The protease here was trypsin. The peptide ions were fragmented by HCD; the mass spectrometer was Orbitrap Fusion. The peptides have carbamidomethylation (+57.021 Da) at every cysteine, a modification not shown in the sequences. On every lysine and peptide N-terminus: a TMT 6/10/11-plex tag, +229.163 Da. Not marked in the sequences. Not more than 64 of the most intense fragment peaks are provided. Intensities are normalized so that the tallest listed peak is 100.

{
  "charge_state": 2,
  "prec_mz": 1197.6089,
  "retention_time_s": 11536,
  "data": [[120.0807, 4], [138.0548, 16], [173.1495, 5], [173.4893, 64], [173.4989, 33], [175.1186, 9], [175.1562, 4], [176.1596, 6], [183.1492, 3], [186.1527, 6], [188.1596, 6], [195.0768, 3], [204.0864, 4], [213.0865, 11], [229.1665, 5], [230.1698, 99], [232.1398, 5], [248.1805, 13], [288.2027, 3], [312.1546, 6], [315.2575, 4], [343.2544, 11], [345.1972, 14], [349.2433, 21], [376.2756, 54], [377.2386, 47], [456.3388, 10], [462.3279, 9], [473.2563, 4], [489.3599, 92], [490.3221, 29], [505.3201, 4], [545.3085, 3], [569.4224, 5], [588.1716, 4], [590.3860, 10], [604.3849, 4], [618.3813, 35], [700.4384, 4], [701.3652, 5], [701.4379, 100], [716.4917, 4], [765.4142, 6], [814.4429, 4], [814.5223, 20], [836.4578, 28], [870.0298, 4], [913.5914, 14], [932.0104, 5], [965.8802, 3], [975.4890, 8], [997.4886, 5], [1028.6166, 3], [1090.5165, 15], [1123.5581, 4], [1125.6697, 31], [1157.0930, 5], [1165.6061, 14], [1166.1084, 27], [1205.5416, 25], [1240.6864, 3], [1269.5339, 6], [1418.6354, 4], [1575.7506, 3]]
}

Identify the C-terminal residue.
Lysine, K.

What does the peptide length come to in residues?
The peptide is 16 residues long.

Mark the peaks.
120.0807 (Imm-F), 213.0865 (int DP), 230.1698 (intact tag), 312.1546 (int PDV), 349.2433 (a1+), 376.2756 (y1+), 377.2386 (b1+), 462.3279 (a2+), 489.3599 (y2+), 490.3221 (b2+), 590.3860 (a3+), 604.3849 (y3+), 618.3813 (b3+), 701.4379 (y4+), 765.4142 (b4+), 814.5223 (y5+), 913.5914 (y6+), 975.4890 (b6-CH4SO+), 1028.6166 (y7+), 1090.5165 (b7-CH4SO+), 1125.6697 (y8+), 1165.6061 (prec-CH4SO++), 1166.1084 (prec-CH4SO++ M+1), 1205.5416 (b8-CH4SO+), 1240.6864 (y9+), 1269.5339 (b8+)

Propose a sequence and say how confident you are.
FLQM[Oxidation]CNDDPDVLPDLK [confident]